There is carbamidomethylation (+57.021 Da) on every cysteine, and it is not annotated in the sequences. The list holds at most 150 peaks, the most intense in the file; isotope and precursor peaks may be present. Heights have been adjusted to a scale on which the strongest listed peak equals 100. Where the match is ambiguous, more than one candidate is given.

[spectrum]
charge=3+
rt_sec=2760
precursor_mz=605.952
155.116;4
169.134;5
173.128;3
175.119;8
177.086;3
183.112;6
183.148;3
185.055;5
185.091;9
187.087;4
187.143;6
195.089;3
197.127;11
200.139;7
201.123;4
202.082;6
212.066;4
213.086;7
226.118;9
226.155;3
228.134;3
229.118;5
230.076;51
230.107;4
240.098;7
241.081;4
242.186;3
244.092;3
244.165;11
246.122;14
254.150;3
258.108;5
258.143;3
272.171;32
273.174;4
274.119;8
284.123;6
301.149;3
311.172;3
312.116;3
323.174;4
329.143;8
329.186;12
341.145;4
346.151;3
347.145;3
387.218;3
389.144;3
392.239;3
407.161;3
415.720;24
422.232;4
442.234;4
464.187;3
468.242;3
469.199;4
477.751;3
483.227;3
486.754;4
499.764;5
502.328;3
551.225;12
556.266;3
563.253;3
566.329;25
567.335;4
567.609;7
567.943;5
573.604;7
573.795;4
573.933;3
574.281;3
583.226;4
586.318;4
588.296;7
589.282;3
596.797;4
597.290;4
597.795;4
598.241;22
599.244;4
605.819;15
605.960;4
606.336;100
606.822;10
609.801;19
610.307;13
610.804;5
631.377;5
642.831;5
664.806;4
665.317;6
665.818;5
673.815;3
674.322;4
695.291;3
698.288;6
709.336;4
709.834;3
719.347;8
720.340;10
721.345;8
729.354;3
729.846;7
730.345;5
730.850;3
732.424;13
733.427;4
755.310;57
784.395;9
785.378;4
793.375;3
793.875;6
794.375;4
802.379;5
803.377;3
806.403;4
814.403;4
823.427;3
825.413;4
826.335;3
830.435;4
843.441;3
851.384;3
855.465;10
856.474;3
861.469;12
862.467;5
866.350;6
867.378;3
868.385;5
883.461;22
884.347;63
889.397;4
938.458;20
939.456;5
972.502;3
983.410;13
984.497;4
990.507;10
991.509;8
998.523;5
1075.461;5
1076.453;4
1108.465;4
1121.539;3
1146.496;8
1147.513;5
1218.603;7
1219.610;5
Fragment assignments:
502.328  y4
631.377  y5
732.424  y6
861.469  y7
990.507  y8
1121.539  y9
1218.603  y10
609.801  y10++
674.322  y11++
802.379  y13++
567.609  y14+++
213.086  b2
341.145  b3
469.199  b4
598.241  b5
695.291  b6
826.335  b7
843.441  y7-H2O
422.232  y7-H2O++
972.502  y8-H2O
486.754  y8-H2O++
665.317  y11-H2O++
729.354  y12-H2O++
729.846  y12-NH3++
793.375  y13-H2O++
793.875  y13-NH3++
185.091  a2
567.943  y14+++ iso1
599.244  b5 iso1
610.307  y10++ iso1
610.804  y10++ iso2
665.818  y11-H2O++ iso1
730.345  y12-NH3++ iso1
730.850  y12-NH3++ iso2
733.427  y6 iso1
794.375  y13-NH3++ iso1
862.467  y7 iso1
991.509  y8 iso1
1219.610  y10 iso1
Peptide call: DPQQEPMEETENLKK (prob. 0.99)
Modified residues: none
Theoretical neutral mass: 1814.8356 Da
Explained intensity: 21%
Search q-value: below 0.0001
Neutral mass: 1814.834 Da
Stretches of unproven order: N12-K15
Likely interfering peptide: DNVEGFSCER (2+), giving y1 175.119, b2 230.076, b3 329.143, y3 464.187, y4 551.225, y5 698.288, y6 755.310, y7 884.347

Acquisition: Organism(s): Cricetulus griseus. Conditions of this sample: strain: CHO-K1 (monoclonal antibody producing); material: cells; medium: SFM-II; treatment: temperature shift to 31 °C. Proteins were proteolysed with trypsin. Instrument: Orbitrap Eclipse; fragmentation: HCD.